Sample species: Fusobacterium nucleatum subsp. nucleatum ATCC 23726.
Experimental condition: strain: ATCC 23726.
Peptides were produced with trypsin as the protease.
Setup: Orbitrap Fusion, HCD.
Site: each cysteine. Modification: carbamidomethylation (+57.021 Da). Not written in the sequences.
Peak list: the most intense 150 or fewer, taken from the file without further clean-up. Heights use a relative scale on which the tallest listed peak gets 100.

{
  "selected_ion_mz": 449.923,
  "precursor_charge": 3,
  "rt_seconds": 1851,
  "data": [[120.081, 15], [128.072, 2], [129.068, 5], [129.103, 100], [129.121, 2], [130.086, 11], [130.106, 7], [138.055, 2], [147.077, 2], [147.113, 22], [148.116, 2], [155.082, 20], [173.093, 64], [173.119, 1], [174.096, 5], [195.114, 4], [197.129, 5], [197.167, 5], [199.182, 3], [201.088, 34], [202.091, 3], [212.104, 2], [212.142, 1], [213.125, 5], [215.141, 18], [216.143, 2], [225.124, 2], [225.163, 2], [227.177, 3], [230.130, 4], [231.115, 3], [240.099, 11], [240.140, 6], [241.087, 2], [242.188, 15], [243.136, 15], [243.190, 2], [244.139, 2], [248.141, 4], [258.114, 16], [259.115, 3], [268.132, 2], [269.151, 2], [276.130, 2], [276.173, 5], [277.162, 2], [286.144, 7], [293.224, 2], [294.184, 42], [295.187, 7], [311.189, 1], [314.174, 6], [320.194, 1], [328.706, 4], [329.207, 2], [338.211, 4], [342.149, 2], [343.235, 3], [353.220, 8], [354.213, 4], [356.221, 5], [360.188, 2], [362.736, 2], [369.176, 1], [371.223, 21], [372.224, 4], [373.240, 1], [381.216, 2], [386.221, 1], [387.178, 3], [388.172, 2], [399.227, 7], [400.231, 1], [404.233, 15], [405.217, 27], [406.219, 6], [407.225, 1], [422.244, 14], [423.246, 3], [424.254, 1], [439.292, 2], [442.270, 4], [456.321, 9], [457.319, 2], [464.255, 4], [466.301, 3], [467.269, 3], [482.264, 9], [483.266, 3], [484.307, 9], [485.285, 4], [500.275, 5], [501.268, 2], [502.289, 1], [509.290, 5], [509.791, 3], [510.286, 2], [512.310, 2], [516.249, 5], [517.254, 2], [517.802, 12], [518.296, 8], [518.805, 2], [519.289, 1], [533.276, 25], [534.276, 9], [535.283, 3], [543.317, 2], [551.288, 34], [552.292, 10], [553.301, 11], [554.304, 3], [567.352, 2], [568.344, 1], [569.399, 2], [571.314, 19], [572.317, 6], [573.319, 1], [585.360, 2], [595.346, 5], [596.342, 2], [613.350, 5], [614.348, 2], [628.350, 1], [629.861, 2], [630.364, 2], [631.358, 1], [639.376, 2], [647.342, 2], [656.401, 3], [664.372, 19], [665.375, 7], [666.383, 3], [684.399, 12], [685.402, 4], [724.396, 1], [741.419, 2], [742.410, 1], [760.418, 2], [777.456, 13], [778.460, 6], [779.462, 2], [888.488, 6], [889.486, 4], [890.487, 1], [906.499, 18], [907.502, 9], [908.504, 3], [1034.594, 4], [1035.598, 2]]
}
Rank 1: AEIKELLEQFK
ID confidence: very high, 99%
Modified residues: none | Formula: C62H102N14O19 | Calculated monoisotopic mass: 1346.7446 Da | Share of listed intensity explained: 71% | Protein: 2-hydroxyglutaryl-CoA dehydratase D-component (hgdB, D5RC19) | Position in protein: 2-12 | Organism: Fusobacterium nucleatum | Observed mass: 1346.747 Da | Residues the ladder does not order: A1-E2
What each peak is:
* 120.081 = immonium F
* 129.103 = y1-18
* 130.086 = y1-17
* 130.106 = y1-18 M+1
* 147.113 = y1
* 148.116 = y1 M+1
* 173.093 = a2
* 174.096 = a2 M+1
* 199.182 = int. LL-28
* 201.088 = b2
* 202.091 = b2 M+1
* 213.125 = b4-17^2
* 215.141 = int. EI-28
* 216.143 = int. EI-28 M+1
* 225.124 = int. EI-18
* 227.177 = int. LL
* 242.188 = int. IK
* 243.136 = int. EI
* 243.190 = int. IK M+1
* 244.139 = int. EI M+1
* 276.173 = y2-18
* 294.184 = y2
* 295.187 = y2 M+1
* 314.174 = b3
* 338.211 = int. ELL-18
* 356.221 = int. ELL
* 404.233 = y3-18
* 405.217 = y3-17
* 406.219 = y3-17 M+1
* 407.225 = y3-17 M+2
* 422.244 = y3
* 423.246 = y3 M+1
* 442.270 = b4
* 500.275 = int. EIKE
* 509.290 = y8-17^2
* 509.791 = y8-17^2 M+1
* 517.802 = y8^2
* 519.289 = b9-17^2
* 533.276 = y4-18
* 534.276 = y4-18 M+1
* 535.283 = y4-18 M+2
* 543.317 = a5
* 551.288 = y4
* 552.292 = y4 M+1
* 553.301 = b5-18
* 554.304 = b5-18 M+1
* 571.314 = b5
* 572.317 = b5 M+1
* 573.319 = b5 M+2
* 629.861 = y10-18^2
* 630.364 = y10-18^2 M+1
* 647.342 = y5-17
* 656.401 = a6
* 664.372 = y5
* 665.375 = y5 M+1
* 666.383 = y5 M+2
* 684.399 = b6
* 685.402 = b6 M+1
* 777.456 = y6
* 778.460 = y6 M+1
* 779.462 = y6 M+2
* 888.488 = y7-18
* 889.486 = y7-18 M+1
* 890.487 = y7-18 M+2
* 906.499 = y7
* 907.502 = y7 M+1
* 908.504 = y7 M+2
* 1034.594 = y8
* 1035.598 = y8 M+1